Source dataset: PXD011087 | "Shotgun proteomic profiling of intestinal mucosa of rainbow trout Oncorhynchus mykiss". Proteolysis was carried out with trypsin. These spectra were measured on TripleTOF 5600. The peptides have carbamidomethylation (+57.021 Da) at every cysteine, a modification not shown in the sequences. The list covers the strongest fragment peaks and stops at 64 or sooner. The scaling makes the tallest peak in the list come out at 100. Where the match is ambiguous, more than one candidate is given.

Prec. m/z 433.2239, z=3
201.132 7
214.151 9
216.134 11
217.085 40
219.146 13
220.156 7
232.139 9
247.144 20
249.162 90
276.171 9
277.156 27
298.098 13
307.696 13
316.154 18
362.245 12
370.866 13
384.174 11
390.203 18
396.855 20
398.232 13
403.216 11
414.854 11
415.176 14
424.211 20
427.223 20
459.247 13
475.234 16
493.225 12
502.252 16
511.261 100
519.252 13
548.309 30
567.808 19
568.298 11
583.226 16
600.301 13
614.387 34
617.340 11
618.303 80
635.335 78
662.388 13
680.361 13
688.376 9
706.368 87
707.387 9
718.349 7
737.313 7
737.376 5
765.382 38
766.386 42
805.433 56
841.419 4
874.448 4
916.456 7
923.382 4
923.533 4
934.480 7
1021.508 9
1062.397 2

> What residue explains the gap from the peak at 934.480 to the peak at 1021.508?
Between the peaks lies a gap of 87.028, matching serine (S), for which the residue mass is 87.032.

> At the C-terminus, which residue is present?
Residue: lysine (K).

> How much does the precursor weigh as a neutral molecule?
The expression (m/z − 1.00728) × 3 evaluates to 1296.650 Da.

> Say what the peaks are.
y(3) (362.245) | y(5) (548.309) | y(6) (635.335) | y(7) (706.368) | y(8) (805.433) | y(8)²⁺ (403.216) | y(9) (934.480) | y(10) (1021.508) | y(10)²⁺ (511.261) | y(11)²⁺ (567.808) | b(2) (277.156) | b(4) (493.225) | y(6)-NH3 (618.303) | y(7)-H2O (688.376) | y(9)-H2O (916.456) | y(10)-H2O²⁺ (502.252) | a(2) (249.162) | p-H2O³⁺ (427.223) | int. SK (216.134)

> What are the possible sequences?
YLSEVASGESKK (99%)

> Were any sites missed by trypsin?
The enzyme failed to cut after K11, giving a count of 1.

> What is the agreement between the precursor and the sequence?
The expected m/z is 433.2260, making the error -4.8 ppm.

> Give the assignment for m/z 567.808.
m/z 567.808 is labelled y(11)²⁺, which refers to the last 11 residues (LSEVASGESKK), charge 2+.

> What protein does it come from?
Tyrosine 3-monooxygenase/tryptophan 5-monooxygenase activation protein, beta polypeptide a (A0A8C7R2D0), residues 128 to 139 (not unique: other genes encoding it, 2).